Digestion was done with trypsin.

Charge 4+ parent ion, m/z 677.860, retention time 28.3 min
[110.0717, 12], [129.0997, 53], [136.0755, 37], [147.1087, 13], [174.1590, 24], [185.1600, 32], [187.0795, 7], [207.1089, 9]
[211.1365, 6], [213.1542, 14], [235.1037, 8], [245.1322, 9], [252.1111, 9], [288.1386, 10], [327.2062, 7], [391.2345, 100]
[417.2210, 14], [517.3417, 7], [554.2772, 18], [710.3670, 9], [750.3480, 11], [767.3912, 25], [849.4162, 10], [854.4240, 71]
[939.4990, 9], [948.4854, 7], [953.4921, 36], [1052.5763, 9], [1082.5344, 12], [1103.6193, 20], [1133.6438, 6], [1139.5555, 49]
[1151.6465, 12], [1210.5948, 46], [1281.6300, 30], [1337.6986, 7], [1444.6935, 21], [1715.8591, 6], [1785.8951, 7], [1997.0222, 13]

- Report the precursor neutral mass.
  The m/z less the proton mass (1.00728), all multiplied by 4, is 2707.411 Da.

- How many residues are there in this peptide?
  Residues: 28.

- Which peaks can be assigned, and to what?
  y4 = 417.2210; y5 = 554.2772; y7 = 710.3670; y8 = 767.3912; y9 = 854.4240; y10 = 953.4921; y11 = 1082.5344; y12 = 1139.5555; y13 = 1210.5948; y14 = 1281.6300; y15 = 1444.6935; y18 = 1715.8591; y21 = 1997.0222; b3 = 327.2062; b12 = 1151.6465; y18-H2O²⁺ = 849.4162; immonium H = 110.0717; immonium Y = 136.0755

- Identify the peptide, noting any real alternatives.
  VLNAEGKPLATGIYAAGEVSGGVHGANR (very strong, 99%)

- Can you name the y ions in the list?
  y4, y5, y7, y8, y9, y10, y11, y12, y13, y14, y15, y18 and y21.

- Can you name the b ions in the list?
  b3 and b12.

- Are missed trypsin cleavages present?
  Count: 0.

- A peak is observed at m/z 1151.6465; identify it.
  Peak m/z 1151.6465 -> b12: the first 12 residues (VLNAEGKPLATG), charge 1+.